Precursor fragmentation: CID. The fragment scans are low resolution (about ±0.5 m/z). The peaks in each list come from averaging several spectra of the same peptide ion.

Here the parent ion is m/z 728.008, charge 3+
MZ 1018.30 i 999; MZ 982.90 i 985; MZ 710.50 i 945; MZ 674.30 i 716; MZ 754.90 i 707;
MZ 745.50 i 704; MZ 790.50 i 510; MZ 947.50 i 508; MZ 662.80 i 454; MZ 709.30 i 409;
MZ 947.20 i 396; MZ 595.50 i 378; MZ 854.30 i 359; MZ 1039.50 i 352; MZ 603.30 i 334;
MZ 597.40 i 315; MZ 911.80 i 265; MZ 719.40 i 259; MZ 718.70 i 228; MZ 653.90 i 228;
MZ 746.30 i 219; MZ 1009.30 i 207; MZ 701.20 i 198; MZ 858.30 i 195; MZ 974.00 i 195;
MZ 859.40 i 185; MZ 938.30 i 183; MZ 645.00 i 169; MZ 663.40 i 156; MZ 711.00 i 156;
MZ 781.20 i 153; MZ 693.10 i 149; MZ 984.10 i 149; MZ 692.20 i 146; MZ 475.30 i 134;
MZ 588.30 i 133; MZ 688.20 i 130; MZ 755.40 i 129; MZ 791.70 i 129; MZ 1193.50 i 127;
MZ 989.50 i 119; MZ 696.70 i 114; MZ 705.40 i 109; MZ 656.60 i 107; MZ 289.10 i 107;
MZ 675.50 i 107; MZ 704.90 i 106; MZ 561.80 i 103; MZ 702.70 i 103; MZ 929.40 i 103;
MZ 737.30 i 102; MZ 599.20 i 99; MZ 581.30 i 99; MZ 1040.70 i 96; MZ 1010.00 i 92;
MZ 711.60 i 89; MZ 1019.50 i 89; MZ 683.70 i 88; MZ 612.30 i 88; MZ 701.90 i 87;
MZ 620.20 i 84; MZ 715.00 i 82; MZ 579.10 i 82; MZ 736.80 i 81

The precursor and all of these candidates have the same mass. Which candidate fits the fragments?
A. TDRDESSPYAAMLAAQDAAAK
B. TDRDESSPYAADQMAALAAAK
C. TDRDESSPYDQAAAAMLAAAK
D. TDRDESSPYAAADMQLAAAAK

A (TDRDESSPYAAMLAAQDAAAK).

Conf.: 99%
Explained peaks:
289.10: y3
475.30: y5
561.80: b10++
588.30: b11-H2O++
597.40: b11++
599.20: b5-H2O
603.30: y6
653.90: b12-H2O++
662.80: b12++
674.30: y7
696.70: y14++
710.50: b13-H2O++
719.40: b13++
745.50: y8
754.90: b14++
790.50: b15++
854.30: b16++
858.30: y9
911.80: b17++
947.50: b18++
982.90: b19++
989.50: y10
1018.30: b20++
1193.50: b11